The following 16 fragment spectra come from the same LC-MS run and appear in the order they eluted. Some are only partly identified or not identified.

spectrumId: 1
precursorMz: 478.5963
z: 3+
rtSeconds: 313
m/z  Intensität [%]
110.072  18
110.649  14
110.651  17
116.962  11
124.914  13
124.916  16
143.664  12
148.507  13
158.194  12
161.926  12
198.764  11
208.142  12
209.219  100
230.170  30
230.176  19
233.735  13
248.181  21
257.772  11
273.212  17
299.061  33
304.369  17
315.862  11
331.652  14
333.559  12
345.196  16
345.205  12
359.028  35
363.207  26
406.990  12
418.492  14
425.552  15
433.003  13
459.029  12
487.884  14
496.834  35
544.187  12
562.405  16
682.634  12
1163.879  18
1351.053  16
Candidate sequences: unassigned

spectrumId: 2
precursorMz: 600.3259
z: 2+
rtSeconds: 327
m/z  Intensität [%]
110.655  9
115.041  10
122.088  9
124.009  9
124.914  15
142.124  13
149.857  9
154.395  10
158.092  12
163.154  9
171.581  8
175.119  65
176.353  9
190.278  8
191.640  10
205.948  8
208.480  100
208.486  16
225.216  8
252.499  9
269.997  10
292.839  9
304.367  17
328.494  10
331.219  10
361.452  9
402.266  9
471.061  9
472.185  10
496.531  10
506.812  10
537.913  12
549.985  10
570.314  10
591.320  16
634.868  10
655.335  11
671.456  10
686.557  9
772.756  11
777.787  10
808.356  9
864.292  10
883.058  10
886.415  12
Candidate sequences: unidentified

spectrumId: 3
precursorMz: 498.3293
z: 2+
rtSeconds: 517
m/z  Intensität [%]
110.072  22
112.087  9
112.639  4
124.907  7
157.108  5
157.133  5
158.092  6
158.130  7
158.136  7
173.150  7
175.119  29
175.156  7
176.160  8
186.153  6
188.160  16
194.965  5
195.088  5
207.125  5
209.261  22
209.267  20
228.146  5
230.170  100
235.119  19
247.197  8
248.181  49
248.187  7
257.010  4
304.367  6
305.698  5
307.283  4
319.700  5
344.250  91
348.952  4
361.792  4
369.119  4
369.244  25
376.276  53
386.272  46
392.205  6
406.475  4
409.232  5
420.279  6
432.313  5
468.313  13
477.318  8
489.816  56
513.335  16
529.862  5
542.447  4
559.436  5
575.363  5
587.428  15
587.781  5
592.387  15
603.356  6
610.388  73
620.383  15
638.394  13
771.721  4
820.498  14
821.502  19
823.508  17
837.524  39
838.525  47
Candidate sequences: no reliable match

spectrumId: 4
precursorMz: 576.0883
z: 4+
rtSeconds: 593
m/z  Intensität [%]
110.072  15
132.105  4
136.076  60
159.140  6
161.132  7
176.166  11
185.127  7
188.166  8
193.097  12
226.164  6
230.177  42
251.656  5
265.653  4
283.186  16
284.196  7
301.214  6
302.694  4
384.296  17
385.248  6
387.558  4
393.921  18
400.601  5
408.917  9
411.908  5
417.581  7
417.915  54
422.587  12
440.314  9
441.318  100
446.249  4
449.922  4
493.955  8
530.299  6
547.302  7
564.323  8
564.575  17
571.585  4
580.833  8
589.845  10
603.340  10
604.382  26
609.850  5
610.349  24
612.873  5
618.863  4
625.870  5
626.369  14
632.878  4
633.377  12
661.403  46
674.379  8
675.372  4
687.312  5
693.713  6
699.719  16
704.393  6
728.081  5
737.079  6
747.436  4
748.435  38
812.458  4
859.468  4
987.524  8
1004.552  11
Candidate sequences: no confident match

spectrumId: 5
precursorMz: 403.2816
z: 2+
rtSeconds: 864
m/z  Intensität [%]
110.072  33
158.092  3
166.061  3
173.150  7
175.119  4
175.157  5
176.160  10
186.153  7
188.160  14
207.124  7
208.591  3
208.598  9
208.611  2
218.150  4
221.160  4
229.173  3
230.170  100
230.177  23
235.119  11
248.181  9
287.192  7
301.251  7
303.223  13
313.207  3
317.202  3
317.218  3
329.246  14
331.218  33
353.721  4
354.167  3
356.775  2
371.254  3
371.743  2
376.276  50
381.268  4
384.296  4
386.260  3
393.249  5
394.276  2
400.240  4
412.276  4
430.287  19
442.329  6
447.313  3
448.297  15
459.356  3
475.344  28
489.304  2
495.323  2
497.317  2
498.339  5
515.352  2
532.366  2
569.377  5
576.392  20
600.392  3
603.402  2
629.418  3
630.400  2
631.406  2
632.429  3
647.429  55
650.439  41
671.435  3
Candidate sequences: no reliable match

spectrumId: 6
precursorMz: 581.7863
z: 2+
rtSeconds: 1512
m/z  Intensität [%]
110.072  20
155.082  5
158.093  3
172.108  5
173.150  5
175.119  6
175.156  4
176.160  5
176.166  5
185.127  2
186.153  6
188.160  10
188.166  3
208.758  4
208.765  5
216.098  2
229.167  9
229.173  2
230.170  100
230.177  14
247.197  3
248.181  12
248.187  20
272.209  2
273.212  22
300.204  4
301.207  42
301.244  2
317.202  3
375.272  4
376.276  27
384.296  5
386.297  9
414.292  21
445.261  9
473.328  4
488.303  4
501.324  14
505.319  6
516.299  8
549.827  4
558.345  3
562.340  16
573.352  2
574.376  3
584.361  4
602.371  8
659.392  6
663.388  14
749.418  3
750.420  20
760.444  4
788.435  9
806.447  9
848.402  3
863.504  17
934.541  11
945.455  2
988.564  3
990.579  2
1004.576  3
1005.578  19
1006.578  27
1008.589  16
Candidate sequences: no reliable match
Some peaks fit a peptide that may have been co-isolated: [+229.1629]-ALSTGEK[+229.1629], charge 2, m/z 582.36; its peaks: y1 376.276, b2 414.292, b3 501.324, y2 505.319, y3 562.340, b4 602.371, b5 659.392, y4 663.388, y5 750.420, b6 788.435, y6 863.504

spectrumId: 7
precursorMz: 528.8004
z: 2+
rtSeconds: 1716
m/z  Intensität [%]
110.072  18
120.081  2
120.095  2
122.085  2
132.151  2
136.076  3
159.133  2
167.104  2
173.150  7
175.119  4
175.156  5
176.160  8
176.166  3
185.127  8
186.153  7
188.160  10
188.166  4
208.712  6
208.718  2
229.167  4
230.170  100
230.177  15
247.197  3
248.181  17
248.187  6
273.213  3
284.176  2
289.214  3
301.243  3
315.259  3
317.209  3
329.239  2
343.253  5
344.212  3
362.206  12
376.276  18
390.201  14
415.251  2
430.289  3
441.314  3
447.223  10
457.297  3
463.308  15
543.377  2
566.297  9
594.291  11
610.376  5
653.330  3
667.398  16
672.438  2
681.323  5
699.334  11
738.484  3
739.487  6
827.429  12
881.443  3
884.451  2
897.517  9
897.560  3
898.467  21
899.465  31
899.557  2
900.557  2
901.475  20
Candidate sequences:
1) [+42.0106]-GLSFFSK[+229.1629] | very low
Matched peaks:
376.276 → y1
463.308 → y2
610.376 → y3
447.223 → b4
594.291 → b5
681.323 → b6
185.127 → a2
566.297 → a5
653.330 → a6
120.081 → imm(F)
230.170 → tag ion

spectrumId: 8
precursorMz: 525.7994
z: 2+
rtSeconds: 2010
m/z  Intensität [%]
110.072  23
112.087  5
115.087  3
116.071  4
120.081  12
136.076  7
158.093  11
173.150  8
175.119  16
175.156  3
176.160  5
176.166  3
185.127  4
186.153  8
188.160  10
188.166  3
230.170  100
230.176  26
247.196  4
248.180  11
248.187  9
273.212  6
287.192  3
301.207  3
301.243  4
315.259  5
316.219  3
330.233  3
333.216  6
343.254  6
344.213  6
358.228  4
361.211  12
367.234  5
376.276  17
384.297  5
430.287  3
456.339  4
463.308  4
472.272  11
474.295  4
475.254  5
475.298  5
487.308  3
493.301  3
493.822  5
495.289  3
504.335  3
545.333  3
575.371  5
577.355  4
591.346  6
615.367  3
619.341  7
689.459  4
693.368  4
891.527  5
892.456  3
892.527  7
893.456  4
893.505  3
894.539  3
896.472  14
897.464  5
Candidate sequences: unknown

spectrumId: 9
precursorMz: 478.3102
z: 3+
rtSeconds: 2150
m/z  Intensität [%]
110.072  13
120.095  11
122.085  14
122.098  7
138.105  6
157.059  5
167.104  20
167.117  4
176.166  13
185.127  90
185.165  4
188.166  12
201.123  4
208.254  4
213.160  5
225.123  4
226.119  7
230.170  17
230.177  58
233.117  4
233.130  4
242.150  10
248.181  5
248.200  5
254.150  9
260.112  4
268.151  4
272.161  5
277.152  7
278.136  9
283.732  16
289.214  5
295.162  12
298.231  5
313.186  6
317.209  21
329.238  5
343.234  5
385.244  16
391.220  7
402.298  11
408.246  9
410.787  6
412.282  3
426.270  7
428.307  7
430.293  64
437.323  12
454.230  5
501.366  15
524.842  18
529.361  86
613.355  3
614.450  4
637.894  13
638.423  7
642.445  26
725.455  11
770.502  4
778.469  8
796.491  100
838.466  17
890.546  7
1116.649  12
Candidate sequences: unknown

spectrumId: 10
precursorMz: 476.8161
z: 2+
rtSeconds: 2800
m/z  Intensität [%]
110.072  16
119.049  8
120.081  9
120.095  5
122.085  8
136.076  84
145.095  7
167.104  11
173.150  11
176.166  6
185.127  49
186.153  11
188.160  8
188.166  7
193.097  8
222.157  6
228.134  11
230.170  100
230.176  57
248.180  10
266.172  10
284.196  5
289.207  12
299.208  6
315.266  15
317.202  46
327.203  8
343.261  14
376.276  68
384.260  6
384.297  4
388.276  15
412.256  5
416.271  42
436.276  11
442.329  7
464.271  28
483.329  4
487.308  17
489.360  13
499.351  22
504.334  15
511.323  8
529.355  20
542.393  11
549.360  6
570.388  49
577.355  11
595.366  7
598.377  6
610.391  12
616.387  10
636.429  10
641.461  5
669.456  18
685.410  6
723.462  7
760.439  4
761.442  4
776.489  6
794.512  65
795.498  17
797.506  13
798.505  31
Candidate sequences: no peptide assigned

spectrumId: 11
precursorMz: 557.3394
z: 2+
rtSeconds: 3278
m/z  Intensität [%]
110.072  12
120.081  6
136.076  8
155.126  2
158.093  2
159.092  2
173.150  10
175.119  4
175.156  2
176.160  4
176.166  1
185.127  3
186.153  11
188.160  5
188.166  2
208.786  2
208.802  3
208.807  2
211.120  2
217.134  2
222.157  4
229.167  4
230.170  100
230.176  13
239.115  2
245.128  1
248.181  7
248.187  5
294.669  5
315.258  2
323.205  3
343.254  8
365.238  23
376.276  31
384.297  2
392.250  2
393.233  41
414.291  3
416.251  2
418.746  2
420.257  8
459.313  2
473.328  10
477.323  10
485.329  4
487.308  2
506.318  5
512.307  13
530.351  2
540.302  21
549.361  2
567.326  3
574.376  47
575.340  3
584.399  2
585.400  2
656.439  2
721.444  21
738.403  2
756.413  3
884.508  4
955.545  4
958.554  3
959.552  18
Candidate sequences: unidentified

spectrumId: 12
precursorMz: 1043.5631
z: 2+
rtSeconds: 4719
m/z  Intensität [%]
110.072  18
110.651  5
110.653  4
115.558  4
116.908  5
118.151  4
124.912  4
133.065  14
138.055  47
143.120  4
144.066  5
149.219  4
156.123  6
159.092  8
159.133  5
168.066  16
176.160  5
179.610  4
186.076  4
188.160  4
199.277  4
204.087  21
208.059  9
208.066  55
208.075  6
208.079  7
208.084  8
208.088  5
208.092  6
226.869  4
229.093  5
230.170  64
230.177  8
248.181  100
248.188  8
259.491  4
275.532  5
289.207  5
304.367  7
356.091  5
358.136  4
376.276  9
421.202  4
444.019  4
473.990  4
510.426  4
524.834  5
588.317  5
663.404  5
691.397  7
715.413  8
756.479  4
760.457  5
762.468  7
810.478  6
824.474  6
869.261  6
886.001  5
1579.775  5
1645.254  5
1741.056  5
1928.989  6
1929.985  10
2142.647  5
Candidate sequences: not identified

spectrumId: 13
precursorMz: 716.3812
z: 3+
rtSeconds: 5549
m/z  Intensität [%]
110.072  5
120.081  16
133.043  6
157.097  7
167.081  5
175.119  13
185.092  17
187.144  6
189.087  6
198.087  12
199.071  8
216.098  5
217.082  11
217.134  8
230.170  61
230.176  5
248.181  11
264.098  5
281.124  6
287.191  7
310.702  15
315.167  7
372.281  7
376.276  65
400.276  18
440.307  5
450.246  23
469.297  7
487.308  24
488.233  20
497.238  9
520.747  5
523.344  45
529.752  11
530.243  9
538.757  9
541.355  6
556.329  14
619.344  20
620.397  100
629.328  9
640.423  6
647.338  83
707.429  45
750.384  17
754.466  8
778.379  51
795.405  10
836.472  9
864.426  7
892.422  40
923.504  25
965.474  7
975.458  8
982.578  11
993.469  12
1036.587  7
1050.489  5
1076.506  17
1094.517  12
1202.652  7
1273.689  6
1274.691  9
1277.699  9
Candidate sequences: no reliable match

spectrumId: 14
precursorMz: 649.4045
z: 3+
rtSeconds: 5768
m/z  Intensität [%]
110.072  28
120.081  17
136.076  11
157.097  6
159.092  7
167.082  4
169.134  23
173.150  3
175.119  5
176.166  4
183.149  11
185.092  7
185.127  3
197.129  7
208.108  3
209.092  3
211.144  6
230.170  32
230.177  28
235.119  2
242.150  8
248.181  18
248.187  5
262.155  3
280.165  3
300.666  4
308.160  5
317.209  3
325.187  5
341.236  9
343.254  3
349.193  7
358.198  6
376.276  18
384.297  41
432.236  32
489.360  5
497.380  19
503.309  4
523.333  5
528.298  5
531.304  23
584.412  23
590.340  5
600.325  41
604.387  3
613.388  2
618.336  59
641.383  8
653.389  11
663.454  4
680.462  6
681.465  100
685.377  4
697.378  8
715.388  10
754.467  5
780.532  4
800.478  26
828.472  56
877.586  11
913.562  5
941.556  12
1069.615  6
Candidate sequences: no confident match

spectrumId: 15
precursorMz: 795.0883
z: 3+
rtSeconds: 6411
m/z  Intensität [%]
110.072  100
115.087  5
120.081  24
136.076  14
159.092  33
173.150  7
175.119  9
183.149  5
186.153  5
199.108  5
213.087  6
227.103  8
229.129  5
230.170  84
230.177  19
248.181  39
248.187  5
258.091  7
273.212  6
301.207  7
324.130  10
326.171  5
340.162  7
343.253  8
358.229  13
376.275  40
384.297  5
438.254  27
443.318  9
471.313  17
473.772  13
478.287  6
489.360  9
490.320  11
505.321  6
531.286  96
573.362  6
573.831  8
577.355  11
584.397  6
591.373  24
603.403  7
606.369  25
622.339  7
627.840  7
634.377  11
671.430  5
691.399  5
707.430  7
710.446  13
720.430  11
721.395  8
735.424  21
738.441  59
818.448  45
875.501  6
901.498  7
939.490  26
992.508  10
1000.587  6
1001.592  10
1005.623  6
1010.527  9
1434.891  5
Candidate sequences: none found

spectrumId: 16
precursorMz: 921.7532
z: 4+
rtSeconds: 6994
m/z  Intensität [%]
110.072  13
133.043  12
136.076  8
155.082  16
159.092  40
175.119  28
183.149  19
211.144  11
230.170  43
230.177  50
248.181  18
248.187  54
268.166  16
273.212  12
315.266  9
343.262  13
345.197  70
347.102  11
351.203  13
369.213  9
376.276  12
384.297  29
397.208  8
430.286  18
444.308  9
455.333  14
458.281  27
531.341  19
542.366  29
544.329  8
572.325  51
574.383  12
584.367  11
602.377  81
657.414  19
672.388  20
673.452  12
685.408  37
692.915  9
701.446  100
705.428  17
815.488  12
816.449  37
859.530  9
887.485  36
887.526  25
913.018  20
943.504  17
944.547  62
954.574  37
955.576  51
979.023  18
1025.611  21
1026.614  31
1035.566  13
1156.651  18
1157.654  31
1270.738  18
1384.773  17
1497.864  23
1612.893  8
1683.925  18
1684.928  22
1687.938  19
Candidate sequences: none found

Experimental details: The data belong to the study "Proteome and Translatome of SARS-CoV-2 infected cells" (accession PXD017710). The sample material stems from Homo sapiens. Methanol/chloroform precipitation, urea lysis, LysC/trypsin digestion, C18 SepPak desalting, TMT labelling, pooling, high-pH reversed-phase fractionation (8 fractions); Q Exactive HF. Experimental condition: run type: fraction series; material: cells; fraction: 6. The protease used was trypsin. Acquisition: HCD on Q Exactive HF.